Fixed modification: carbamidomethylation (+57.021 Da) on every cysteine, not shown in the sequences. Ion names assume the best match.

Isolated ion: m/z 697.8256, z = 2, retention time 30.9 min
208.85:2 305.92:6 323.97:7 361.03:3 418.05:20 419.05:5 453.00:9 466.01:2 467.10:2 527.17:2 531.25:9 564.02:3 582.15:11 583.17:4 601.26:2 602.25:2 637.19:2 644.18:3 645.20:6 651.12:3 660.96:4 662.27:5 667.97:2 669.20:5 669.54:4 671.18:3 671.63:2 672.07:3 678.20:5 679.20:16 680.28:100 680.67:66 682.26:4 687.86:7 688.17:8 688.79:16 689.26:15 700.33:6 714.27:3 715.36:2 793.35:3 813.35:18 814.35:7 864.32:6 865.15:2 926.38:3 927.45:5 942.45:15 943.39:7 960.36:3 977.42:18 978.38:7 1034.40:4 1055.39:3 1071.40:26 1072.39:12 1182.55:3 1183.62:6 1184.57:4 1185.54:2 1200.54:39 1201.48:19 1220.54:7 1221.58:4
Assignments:
- 361.03: y2 +WR
- 418.05: y3 +G
- 531.25: y4 +L
- 813.35: y7 +NPA
- 942.45: y8 +E
- 1071.40: y9 +E
- 1200.54: y10 +E
- 323.97: b3 +GHE
- 453.00: b4 +E
- 582.15: b5 +E
- 793.35: b7 +NP
- 864.32: b8 +A
- 977.42: b9 +L
- 1034.40: b10 +G
- 1220.54: b11 +W
- 682.26: y6-NH3
- 1182.55: y10-H2O
- 678.20: b6-H2O
- 679.20: b6-NH3
- 960.36: b9-NH3
- 688.79: prec-H2O++
- 419.05: y3 M+1
- 583.17: b5 M+1
- 814.35: y7 M+1
- 865.15: b8 M+1
- 943.39: y8 M+1
- 978.38: b9 M+1
- 1072.39: y9 M+1
- 1201.48: y10 M+1
- 1221.58: b11 M+1
Match: GHEEENPALGWR (99%)
Mods: none
Molecular formula: C60H87N19O20
Calculated monoisotopic mass: 1393.6375 Da
Precursor error: -0.6 ppm
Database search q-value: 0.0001
Precursor neutral mass: 1393.637 Da

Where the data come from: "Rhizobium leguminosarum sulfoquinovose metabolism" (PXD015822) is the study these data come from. The specimen is from Rhizobium cf. leguminosarum. Experimental condition: material: whole cell lysate; treatment: sulfoquinovose. The proteins had been digested by trypsin. Fragment spectra were generated by CID and measured on LTQ Orbitrap Elite. Low-resolution MS/MS; allow 0.5 m/z on fragment masses.